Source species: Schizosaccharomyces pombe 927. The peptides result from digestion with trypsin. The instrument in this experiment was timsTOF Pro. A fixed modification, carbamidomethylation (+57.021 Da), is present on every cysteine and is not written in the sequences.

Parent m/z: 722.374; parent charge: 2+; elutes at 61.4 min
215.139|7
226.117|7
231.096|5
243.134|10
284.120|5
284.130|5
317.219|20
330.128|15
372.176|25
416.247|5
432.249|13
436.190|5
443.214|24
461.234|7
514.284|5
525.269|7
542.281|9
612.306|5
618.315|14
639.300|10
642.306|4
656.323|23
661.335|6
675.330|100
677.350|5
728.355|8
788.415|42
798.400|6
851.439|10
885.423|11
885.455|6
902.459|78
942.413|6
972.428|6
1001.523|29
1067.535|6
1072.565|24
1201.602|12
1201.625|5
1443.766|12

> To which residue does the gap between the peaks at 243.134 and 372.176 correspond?
They sit 129.042 apart, and that matches glutamate (E) (residue mass 129.043).

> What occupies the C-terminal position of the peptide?
K = lysine.

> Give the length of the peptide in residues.
14 residues in total.

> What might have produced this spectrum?
LEEAVNLGGEDGLK 0.99

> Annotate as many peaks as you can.
- y3, 317.219
- y4, 432.249
- y6, 618.315
- y7, 675.330
- y8, 788.415
- y9, 902.459
- y10, 1001.523
- y11, 1072.565
- y12, 1201.602
- b2, 243.134
- b3, 372.176
- b4, 443.214
- b5, 542.281
- b6, 656.323
- y9-NH3, 885.423
- b6-NH3, 639.300
- a2, 215.139
- a5, 514.284
- internal EEA, 330.128

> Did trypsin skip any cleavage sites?
No.

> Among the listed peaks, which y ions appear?
y3, y4, y6, y7, y8, y9, y10, y11 and y12.

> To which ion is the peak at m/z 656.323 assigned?
Peak at m/z 656.323, assigned b6: the first 6 residues (LEEAVN), charge 1+.